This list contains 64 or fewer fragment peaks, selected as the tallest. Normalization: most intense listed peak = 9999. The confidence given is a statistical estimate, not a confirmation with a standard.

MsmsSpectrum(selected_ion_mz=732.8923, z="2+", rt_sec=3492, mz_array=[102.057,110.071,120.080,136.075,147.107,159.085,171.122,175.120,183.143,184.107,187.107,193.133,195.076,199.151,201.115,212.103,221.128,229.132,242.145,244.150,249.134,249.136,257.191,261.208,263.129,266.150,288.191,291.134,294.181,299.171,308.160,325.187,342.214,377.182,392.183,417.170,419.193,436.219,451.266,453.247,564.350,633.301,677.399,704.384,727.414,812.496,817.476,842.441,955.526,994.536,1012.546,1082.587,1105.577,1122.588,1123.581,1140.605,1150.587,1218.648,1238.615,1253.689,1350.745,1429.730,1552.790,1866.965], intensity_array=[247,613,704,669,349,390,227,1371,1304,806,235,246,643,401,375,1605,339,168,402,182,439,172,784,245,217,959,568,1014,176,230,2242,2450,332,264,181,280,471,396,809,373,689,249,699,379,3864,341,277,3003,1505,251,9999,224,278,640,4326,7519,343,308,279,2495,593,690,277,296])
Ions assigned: y1 +R at 175.12, y3 +YI at 451.27, y4 +L at 564.35, y5 +Y at 727.41, y6 +D at 842.44, y7 +L at 955.53, y8 +G at 1012.55, y9 +Q at 1140.61, y10 +L at 1253.69, y11 +P at 1350.75, b2 +NP at 212.10, b3 +L at 325.19, b4 +Q at 453.25, y8-H2O at 994.54, y9-H2O at 1122.59, y9-NH3 at 1123.58, b2-NH3 at 195.08, b3-NH3 at 308.16, b4-NH3 at 436.22, a2 at 184.11, int LQG at 299.17, int LDY at 392.18, immonium Y at 136.08
Best match: NPLQGLDYLYIR [probable]
Modified residues: none; Molecular formula: C68H105N17O19; Monoisotopic mass: 1463.7773 Da; Precursor error: -4.9 ppm; Intensity explained: 74%; Bond coverage: 10 of 11; Neutral mass: 1463.770 Da

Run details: The sample was digested using trypsin.